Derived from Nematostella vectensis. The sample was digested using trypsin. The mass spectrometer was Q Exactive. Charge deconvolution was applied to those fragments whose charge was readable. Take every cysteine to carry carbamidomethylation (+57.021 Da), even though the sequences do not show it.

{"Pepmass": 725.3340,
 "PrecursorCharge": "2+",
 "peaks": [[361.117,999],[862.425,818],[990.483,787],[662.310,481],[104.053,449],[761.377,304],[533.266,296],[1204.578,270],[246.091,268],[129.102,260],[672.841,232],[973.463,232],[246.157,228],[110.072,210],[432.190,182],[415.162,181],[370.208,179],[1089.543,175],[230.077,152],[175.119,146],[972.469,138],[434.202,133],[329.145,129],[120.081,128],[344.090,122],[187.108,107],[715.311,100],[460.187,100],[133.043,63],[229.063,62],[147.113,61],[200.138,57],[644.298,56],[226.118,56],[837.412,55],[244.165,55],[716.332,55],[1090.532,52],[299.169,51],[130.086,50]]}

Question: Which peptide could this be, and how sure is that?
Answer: MNDVQTVEGTEAR
Certainty: 0.99

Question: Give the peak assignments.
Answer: 104.053 -> imm(M) | 175.119 -> y1 | 229.063 -> b2-17 | 230.077 -> ND internal | 246.091 -> b2 | 246.157 -> y2 | 329.145 -> NDV internal | 344.090 -> b3-17 | 361.117 -> b3 | 432.190 -> a4 | 460.187 -> b4 | 533.266 -> y5 | 644.298 -> y6-18 | 662.310 -> y6 | 716.332 -> parent-18^2 | 761.377 -> y7 | 862.425 -> y8 | 972.469 -> y9-18 | 973.463 -> y9-17 | 990.483 -> y9 | 1089.543 -> y10 | 1204.578 -> y11

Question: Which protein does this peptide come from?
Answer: Ig-like domain-containing protein (NEMVEDRAFT_v1g80526, A7RGL7), residues 380 to 392.